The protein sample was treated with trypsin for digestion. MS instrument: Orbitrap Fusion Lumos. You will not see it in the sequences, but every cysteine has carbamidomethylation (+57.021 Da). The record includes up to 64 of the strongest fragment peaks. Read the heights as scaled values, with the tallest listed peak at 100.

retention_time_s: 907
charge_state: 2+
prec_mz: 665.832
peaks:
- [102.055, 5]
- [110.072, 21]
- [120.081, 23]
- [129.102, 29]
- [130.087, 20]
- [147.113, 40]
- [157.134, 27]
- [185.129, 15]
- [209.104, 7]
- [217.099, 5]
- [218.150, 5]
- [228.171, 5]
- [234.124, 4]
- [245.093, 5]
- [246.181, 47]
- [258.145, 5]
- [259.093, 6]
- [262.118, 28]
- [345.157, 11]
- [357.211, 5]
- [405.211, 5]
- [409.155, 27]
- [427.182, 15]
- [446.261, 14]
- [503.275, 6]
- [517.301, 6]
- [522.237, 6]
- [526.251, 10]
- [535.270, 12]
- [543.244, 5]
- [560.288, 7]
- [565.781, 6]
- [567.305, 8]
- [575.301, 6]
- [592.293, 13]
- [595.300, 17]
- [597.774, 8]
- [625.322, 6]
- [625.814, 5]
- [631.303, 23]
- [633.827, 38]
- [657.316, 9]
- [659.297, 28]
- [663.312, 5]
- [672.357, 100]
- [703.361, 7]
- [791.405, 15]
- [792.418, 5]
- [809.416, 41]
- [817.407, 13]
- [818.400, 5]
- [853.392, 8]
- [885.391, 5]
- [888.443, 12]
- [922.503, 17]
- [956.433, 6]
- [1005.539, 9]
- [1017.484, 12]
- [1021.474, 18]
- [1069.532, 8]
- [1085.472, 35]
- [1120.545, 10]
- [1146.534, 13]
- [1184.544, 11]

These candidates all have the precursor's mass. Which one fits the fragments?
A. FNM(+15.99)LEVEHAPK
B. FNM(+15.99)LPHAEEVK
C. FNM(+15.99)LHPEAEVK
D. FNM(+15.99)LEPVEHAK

Answer: C

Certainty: 90%
Annotated peaks: 102.055 = imm(E), 110.072 = imm(H), 120.081 = imm(F), 129.102 = y_1-H2O, 130.087 = y_1-NH3, 147.113 = y_1, 228.171 = y_2-H2O, 234.124 = a_2, 245.093 = b_2-NH3, 246.181 = y_2, 262.118 = b_2, 345.157 = b_3-CH4SO, 357.211 = y_3-H2O, 405.211 = y_7++, 409.155 = b_3, 427.182 = internal-PEAE, 446.261 = y_4, 503.275 = y_9-CH4SO++, 522.237 = b_4, 526.251 = internal-PEAEV, 535.270 = y_9++, 543.244 = b_9++, 575.301 = y_5, 592.293 = y_10++, 595.300 = b_5-CH4SO, 631.303 = a_5, 633.827 = parent-CH4SO++, 657.316 = parent-NH3++, 659.297 = b_5, 672.357 = y_6, 791.405 = y_7-H2O, 809.416 = y_7, 885.391 = b_7, 922.503 = y_8, 956.433 = b_8, 1005.539 = y_9-CH4SO, 1021.474 = b_9-CH4SO, 1069.532 = y_9, 1085.472 = b_9, 1120.545 = b_10-CH4SO, 1184.544 = b_10